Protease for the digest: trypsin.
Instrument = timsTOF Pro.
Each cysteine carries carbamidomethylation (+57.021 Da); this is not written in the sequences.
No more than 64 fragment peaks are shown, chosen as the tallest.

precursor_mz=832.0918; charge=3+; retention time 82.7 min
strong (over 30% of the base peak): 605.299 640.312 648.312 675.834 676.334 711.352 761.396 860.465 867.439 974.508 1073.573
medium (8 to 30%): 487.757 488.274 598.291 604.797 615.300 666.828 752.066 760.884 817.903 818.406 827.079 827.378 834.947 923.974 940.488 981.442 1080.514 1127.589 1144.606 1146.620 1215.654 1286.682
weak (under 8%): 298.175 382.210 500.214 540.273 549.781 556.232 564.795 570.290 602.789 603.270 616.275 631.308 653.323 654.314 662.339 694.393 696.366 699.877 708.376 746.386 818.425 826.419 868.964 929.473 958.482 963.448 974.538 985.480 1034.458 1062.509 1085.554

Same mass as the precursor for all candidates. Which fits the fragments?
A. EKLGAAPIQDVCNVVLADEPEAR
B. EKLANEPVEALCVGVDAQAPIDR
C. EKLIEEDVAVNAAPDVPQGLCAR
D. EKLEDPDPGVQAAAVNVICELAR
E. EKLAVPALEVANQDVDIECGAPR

D. Ion types: b and y; matched: 1 for A, 1 for B, 1 for C, 24 for D and 1 for E.

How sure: 0.99
Fragment assignments:
* 761.40 = y6
* 974.51 = y8
* 711.35 = b14 2+
* 648.31 = y5
* 676.33 = b13 2+ isotope
* 867.44 = b17 2+
* 675.83 = b13 2+
* 640.31 = b12 2+
* 860.47 = y7
* 1073.57 = y9
* 827.38 = b7
* 1144.61 = y10
* 615.30 = b5
* 760.88 = b15 2+
* 1080.51 = b10
* 604.80 = b11 2+
* 818.41 = b16 2+ isotope
* 488.27 = y4
* 817.90 = b16 2+
* 1127.59 = y10-NH3
* 487.76 = y8 2+
* 923.97 = b18 2+
* 1286.68 = y12
* 981.44 = b9
* 666.83 = b13-H2O 2+
* 940.49 = y18 2+
* 1215.65 = y11
* 826.42 = prec-NH3 3+
* 963.45 = b9-H2O
* 1062.51 = y20 2+
* 631.31 = b12-H2O 2+
* 382.21 = internal PGVQ